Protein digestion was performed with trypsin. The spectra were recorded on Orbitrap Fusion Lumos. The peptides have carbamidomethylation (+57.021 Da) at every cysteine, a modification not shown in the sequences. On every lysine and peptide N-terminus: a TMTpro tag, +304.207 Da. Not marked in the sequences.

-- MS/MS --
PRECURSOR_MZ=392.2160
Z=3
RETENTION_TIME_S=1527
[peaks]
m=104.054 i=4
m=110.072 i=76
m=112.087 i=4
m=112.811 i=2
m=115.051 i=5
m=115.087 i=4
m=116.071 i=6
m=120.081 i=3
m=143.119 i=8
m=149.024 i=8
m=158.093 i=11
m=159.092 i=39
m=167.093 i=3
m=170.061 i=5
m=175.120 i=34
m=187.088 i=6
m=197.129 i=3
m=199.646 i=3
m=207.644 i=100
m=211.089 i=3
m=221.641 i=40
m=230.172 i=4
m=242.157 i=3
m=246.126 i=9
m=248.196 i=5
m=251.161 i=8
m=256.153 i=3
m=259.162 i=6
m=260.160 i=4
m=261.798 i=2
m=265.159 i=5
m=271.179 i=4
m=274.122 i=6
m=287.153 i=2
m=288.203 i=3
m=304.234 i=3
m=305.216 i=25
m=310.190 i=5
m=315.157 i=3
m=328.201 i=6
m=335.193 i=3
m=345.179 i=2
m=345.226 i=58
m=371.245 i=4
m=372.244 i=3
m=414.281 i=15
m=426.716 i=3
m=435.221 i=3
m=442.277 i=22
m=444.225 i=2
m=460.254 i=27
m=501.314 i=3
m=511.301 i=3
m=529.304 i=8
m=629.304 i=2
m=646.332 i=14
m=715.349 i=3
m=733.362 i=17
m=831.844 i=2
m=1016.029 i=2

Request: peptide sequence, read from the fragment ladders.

Precursor at m/z 392.2160 and 3+, hence neutral mass 1173.626 Da.

y ions in order from the C-terminus, measured from water plus a proton (19.018):
y1 175.120: +156.102 = R
y2 288.203: +113.083 = L/I
y3 345.226: +57.023 = G
y4 460.254: +115.028 = D
y5 646.332: +186.078 = W
y6 733.362: +87.030 = S
Delta mass, final y ion to intact peptide (MH+): 441.27 = H with the terminal +304.21

b ions, from the N-terminus, starting at a proton (1.007):
b1 442.277: +441.270 = H with the terminal +304.21
b2 529.304: +87.027 = S

The match is the peptide HSWDGLR. Its calculated mass is 1173.622 Da. The masses do not tell L from I, so that choice is not read from the ladders.

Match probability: 0.99
Marked peaks: 175.120 (y1), 288.203 (y2), 345.226 (y3), 460.254 (y4), 646.332 (y5), 733.362 (y6), 442.277 (b1), 221.641 (b1^2+), 529.304 (b2), 265.159 (b2^2+), 444.225 (b5^2+), 158.093 (y1-NH3), 271.179 (y2-NH3), 328.201 (y3-NH3), 629.304 (y5-NH3), 315.157 (y5-NH3^2+), 715.349 (y6-H2O), 511.301 (b2-H2O), 256.153 (b2-H2O^2+), 435.221 (b5-H2O^2+), 414.281 (a1), 501.314 (a2), 246.126 (internal SW-CO), 274.122 (internal SW), 110.072 (imm. H), 112.087 (imm. R-NH3), 159.092 (imm. W), 305.216 (cleaved tag)